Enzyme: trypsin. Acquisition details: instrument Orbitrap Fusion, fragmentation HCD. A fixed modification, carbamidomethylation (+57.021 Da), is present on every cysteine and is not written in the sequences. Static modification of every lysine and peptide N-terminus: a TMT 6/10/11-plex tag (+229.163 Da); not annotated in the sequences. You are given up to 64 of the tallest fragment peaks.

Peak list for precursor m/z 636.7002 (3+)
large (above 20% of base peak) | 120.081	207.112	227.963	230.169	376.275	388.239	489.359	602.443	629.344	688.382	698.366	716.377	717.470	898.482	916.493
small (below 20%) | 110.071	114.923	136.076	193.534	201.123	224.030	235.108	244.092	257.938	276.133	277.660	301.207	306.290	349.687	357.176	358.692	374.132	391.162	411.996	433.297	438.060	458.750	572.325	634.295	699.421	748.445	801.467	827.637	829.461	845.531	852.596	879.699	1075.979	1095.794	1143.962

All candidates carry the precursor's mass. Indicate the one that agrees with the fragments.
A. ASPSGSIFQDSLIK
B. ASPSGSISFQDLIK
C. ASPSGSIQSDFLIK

Choice B (ASPSGSISFQDLIK). Matched b and y ions stand at 9 for A, 12 for B and 9 for C.

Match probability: 0.99
Fragment annotation: imm F at 120.081; internal-SI at 201.123; internal-SF-CO at 207.112; cleaved tag at 230.169; internal-SF at 235.108; internal-QD at 244.092; internal-FQ at 276.133; b1 at 301.207; internal-QDL at 357.176; y1 at 376.275; b2 at 388.239; internal-FQD at 391.162; y2 at 489.359; b4 at 572.325; y3 at 602.443; b5 at 629.344; a6 at 688.382; b6-H2O at 698.366; b6 at 716.377; y4 at 717.470; a7 at 801.467; b7 at 829.461; y5 at 845.531; b8-H2O at 898.482; b8 at 916.493